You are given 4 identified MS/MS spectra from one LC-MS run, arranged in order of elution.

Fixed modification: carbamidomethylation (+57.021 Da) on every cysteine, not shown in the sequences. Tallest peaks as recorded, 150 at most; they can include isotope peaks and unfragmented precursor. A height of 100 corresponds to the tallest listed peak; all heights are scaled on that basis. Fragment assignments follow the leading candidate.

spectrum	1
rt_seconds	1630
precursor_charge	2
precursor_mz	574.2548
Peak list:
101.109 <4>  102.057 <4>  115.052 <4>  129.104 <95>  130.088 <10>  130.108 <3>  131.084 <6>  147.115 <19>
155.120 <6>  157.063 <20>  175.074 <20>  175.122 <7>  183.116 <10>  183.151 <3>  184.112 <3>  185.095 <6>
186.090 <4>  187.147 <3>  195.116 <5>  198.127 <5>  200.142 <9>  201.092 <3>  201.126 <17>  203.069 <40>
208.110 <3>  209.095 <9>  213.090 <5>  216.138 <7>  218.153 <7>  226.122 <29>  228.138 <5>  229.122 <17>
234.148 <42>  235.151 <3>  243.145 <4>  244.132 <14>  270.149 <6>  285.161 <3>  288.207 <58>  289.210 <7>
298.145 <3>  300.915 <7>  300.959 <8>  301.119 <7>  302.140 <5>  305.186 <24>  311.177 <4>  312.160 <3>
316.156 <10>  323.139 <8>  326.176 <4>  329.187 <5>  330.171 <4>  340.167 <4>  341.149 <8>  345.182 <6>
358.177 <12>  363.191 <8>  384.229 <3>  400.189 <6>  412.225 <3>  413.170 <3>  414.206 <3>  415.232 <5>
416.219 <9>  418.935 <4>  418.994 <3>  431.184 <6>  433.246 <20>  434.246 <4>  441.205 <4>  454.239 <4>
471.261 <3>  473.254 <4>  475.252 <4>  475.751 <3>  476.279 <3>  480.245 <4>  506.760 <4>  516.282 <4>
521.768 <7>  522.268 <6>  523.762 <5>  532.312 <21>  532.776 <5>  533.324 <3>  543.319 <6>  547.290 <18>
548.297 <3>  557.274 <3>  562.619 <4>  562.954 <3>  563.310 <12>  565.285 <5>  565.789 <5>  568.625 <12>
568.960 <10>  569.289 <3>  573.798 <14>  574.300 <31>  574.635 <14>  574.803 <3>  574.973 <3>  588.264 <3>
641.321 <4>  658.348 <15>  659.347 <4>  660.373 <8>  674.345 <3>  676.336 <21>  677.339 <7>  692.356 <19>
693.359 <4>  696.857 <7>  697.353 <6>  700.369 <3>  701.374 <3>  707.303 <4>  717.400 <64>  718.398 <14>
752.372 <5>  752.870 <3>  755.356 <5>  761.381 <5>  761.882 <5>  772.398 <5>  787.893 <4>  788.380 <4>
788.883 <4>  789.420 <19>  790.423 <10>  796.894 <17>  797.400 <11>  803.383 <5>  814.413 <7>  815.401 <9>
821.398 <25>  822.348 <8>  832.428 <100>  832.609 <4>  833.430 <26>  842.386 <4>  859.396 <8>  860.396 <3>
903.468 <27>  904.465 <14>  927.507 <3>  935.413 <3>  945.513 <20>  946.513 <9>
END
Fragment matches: 102.06 imm. E | 175.12 y1 | 185.10 a2 | 213.09 b2 | 326.18 b3 | 441.21 b4 | 707.30 y6 | 935.41 y8
Potential peptides:
1) DPLDNDESSR 0.90
Another precursor seems to contribute: KAETLDNKEESLESK [z=3] - 147.12 y1 | 200.14 b2 | 234.15 y2 | 329.19 b3 | 363.19 y3 | 476.28 y4 | 543.32 b5 | 563.31 y5 | 658.35 b6 | 692.36 y6 | 772.40 b7 | 821.40 y7

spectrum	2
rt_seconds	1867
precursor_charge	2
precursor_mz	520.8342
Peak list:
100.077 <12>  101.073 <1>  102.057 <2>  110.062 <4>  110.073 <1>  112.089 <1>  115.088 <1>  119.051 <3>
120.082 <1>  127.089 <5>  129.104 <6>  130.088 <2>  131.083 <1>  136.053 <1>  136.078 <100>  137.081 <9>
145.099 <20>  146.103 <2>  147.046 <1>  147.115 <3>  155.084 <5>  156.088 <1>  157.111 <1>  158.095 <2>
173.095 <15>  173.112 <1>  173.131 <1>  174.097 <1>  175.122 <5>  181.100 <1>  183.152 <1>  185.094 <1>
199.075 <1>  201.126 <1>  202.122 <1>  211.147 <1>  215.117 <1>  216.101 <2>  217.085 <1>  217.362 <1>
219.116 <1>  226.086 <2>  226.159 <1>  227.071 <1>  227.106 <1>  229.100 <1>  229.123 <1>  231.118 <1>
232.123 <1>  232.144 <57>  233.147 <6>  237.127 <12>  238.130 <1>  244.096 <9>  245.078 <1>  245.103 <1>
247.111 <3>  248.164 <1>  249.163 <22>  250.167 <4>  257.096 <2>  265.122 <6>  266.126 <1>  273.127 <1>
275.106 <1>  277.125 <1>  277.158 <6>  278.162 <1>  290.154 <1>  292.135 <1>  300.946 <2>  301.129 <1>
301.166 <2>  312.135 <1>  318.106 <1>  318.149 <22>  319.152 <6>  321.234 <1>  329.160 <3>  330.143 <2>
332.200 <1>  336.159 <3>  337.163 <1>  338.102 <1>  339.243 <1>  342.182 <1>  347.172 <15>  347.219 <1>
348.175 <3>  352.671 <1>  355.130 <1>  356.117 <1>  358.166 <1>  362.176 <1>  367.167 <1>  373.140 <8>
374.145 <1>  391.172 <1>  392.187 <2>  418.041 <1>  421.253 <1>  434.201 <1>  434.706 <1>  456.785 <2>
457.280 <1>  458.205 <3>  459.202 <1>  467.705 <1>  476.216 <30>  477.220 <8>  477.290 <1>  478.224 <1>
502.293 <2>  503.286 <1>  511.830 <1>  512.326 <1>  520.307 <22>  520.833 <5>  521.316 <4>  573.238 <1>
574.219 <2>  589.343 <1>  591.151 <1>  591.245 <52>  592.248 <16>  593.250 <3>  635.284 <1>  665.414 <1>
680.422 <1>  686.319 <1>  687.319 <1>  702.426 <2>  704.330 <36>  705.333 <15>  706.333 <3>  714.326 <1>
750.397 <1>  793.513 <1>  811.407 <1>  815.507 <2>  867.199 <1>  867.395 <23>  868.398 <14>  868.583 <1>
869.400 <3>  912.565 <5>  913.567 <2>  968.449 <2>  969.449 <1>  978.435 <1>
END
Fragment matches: 129.10 y1-18 | 130.09 y1-17 | 147.12 y1 | 226.16 b2 | 248.16 y2 | 321.23 b3-18 | 332.20 b6-17^2 | 339.24 b3 | 456.79 y8^2 | 457.28 y4-18 | 511.83 prec-18^2 | 512.33 prec-17^2 | 520.83 prec^2 | 589.34 y5 | 680.42 b6 | 702.43 y6 | 793.51 b7 | 815.51 y7 | 912.57 y8 | 913.57 y8 isotope
Potential peptides:
1) KPIINNITK 0.90

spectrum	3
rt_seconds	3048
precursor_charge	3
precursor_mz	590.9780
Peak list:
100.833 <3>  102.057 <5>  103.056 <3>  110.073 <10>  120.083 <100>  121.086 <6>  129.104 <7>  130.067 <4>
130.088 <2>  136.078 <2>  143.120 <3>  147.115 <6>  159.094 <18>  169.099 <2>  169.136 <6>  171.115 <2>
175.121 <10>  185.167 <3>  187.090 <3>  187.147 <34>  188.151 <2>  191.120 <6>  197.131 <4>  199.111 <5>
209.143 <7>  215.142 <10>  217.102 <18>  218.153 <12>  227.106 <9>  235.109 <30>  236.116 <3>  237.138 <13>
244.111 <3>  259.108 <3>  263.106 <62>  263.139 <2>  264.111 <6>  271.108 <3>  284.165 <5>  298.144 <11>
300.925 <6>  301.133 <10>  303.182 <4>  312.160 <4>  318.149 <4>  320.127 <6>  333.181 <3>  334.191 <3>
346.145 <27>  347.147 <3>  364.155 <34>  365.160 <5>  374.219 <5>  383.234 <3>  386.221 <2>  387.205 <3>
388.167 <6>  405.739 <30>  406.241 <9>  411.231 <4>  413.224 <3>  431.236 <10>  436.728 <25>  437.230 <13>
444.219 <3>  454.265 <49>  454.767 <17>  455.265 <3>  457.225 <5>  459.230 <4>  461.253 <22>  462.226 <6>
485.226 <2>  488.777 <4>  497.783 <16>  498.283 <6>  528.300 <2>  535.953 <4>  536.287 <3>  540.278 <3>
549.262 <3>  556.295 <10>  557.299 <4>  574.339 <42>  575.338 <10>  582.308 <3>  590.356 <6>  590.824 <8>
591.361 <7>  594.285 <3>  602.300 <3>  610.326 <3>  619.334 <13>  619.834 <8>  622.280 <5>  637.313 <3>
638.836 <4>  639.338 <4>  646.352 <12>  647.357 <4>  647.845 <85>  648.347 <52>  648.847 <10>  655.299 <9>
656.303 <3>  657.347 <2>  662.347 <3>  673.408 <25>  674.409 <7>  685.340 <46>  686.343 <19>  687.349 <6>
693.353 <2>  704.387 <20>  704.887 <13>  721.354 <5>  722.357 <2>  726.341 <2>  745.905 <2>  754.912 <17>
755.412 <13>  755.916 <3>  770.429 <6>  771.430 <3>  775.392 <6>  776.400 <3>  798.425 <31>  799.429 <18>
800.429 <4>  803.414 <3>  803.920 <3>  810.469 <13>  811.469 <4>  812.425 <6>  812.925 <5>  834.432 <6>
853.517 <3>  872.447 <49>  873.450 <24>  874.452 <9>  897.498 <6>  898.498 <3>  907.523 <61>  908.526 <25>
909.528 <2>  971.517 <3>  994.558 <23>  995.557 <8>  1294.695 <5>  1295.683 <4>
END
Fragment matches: 110.07 imm. H | 120.08 imm. F | 121.09 imm. F isotope | 143.12 internal-LG-28 | 159.09 imm. W | 171.12 internal-LG | 175.12 y1 | 187.15 internal-TL-28 | 188.15 internal-TL-28 isotope | 197.13 internal-TL-18 | 215.14 internal-TL | 235.11 a2 | 244.11 internal-GW | 263.11 b2 | 264.11 b2 isotope | 301.13 internal-GGW | 303.18 y2 | 334.19 internal-PHV | 346.15 b3-18 | 347.15 b3-18 isotope | 364.16 b3 | 365.16 b3 isotope | 374.22 y3 | 388.17 internal-GGWS | 405.74 y7^2 | 406.24 y7^2 isotope | 454.27 y8^2 | 454.77 y8^2 isotope | 455.27 y8^2 2nd isotope | 459.23 b4-18 | 461.25 y4 | 488.78 y9-18^2 | 497.78 y9^2 | 498.28 y9^2 isotope | 574.34 y5 | 575.34 y5 isotope | 582.31 y10-17^2 | 610.33 y11-18^2 | 619.33 y11^2 | 619.83 y11^2 isotope | 638.84 y12-18^2 | 639.34 y12-17^2 | 647.85 y12^2 | 648.35 y12^2 isotope | 648.85 y12^2 2nd isotope | 673.41 y6 | 674.41 y6 isotope | 704.39 y13^2 | 704.89 y13^2 isotope | 745.91 y14-18^2 | 754.91 y14^2 | 755.41 y14^2 isotope | 755.92 y14^2 2nd isotope | 803.41 y15-18^2 | 803.92 y15-18^2 isotope | 810.47 y7 | 811.47 y7 isotope | 812.43 y15^2 | 812.93 y15^2 isotope | 907.52 y8 | 908.53 y8 isotope | 909.53 y8 2nd isotope | 994.56 y9 | 995.56 y9 isotope
Potential peptides:
1) FDTLGGWSPHVLSAQR 0.99
Another precursor seems to contribute: HVYGVEIVPEAIEDAK [z=3] - 147.12 y1 | 218.15 y2 | 237.14 b2 | 333.18 y3 | 457.23 b4 | 462.23 y4 | 556.30 b5 | 646.35 y6 | 685.34 b6 | 775.39 y7 | 798.43 b7 | 872.45 y8 | 897.50 b8 | 971.52 y9

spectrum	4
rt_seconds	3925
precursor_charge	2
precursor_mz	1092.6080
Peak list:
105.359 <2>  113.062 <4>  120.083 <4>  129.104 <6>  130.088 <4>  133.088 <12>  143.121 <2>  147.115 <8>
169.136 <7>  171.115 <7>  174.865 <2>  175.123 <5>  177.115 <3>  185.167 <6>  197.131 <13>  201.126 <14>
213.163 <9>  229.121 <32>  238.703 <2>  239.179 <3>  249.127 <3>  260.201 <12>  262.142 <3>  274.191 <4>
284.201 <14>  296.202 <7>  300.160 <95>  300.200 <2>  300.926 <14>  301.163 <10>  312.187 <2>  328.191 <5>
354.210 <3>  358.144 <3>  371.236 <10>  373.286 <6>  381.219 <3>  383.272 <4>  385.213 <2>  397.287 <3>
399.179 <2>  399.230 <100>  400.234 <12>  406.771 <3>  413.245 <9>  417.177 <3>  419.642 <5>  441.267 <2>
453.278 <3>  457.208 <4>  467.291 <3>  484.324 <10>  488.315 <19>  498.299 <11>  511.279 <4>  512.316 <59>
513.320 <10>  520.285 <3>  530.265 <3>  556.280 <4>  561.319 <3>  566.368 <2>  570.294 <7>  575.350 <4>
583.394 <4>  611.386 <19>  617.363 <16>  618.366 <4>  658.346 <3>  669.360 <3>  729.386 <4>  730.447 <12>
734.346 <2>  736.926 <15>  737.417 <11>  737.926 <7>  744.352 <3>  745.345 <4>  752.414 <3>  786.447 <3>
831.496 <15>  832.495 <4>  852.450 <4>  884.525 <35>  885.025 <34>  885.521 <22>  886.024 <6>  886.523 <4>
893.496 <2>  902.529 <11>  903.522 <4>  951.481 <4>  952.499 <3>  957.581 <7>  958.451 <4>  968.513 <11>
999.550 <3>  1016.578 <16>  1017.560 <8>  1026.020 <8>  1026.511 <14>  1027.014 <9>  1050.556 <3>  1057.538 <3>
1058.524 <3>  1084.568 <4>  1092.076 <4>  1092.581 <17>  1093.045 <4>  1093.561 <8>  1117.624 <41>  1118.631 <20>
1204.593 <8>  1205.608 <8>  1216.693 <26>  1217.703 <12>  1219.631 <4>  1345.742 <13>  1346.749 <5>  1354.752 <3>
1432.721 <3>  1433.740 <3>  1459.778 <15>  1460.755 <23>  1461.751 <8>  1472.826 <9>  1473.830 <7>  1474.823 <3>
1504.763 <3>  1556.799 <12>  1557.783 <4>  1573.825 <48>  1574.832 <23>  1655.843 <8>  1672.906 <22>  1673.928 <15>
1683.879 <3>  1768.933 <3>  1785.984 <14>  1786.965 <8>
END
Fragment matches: 129.10 y1-18 | 130.09 y1-17 | 143.12 internal-AV-28 | 147.12 y1 | 171.12 internal-AV | 185.17 internal-VL-28 | 201.13 a2 | 213.16 internal-VL | 229.12 b2 | 260.20 y2 | 284.20 internal-IAV | 300.16 b3 | 301.16 b3 isotope | 358.14 internal-NNE | 371.24 a4 | 373.29 y3 | 381.22 b4-18 | 383.27 internal-AVLV | 397.29 internal-IAVL | 399.23 b4 | 400.23 b4 isotope | 457.21 internal-VNNE | 484.32 a5 | 488.32 y4 | 512.32 b5 | 513.32 b5 isotope | 583.39 a6 | 611.39 b6 | 617.36 y5 | 618.37 y5 isotope | 730.45 y6 | 831.50 y7 | 832.50 y7 isotope | 884.53 y8-18 | 885.52 y8-18 isotope | 886.52 y8-18 2nd isotope | 893.50 y16^2 | 902.53 y8 | 968.51 b9 | 999.55 y9-17 | 1016.58 y9 | 1050.56 b10-17 | 1117.62 y10 | 1118.63 y10 isotope | 1216.69 y11 | 1217.70 y11 isotope | 1345.74 y12 | 1346.75 y12 isotope | 1459.78 y13 | 1556.80 y14-17 | 1573.83 y14 | 1574.83 y14 isotope | 1672.91 y15 | 1785.98 y16
Potential peptides:
1) DIAVLVNNEVTNATLEDIIK 0.99

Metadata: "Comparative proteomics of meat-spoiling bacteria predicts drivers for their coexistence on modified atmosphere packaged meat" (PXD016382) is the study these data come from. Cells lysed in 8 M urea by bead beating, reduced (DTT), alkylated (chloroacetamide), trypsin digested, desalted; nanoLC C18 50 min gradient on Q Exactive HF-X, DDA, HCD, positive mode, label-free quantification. Sample details: material: bacterial cells; medium: meat simulation medium; time: exponential growth phase. The peptides come from proteins digested with trypsin. MS/MS on Q Exactive HF-X, fragmentation by HCD.